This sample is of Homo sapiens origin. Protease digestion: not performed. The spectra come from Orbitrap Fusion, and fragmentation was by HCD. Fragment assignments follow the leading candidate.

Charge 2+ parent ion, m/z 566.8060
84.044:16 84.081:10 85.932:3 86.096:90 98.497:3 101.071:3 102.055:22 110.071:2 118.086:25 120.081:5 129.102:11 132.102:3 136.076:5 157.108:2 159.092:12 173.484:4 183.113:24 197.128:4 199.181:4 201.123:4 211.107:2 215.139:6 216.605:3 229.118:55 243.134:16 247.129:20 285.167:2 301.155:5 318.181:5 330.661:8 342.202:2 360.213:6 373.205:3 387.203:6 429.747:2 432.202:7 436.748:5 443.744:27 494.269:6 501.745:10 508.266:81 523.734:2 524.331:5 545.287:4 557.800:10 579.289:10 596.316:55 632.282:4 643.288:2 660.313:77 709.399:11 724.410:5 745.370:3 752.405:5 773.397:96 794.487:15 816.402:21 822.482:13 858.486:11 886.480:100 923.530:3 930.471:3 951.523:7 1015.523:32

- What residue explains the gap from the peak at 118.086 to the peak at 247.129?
  Between the peaks lies a gap of 129.043, matching glutamate (E), for which the residue mass is 129.043.

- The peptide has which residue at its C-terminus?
  Valine (V).

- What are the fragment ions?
  118.086 -> y1 +V; 247.129 -> y2 +E; 360.213 -> y3 +L; 285.167 -> b2 +RQ; 432.202 -> b3 +M[Oxidation]; 545.287 -> b4 +L; 660.313 -> b5 +D; 330.661 -> b5++; 773.397 -> b6 +I; 387.203 -> b6++; 886.480 -> b7 +L; 443.744 -> b7++; 1015.523 -> b8 +E; 508.266 -> b8++; 229.118 -> y2-H2O; 342.202 -> y3-H2O; 596.316 -> b5-CH4SO; 643.288 -> b5-NH3; 709.399 -> b6-CH4SO; 822.482 -> b7-CH4SO; 951.523 -> b8-CH4SO; 858.486 -> a7; 557.800 -> precursor-H2O++; 215.139 -> LE-CO internal; 243.134 -> LE internal; 84.044 -> imm E-H2O; 86.096 -> imm L/I; 101.071 -> imm Q; 102.055 -> imm E

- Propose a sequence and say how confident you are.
    RQM[Oxidation]LDILEV, 0.99

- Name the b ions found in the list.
  b2, b3, b4, b5, b6, b7 and b8.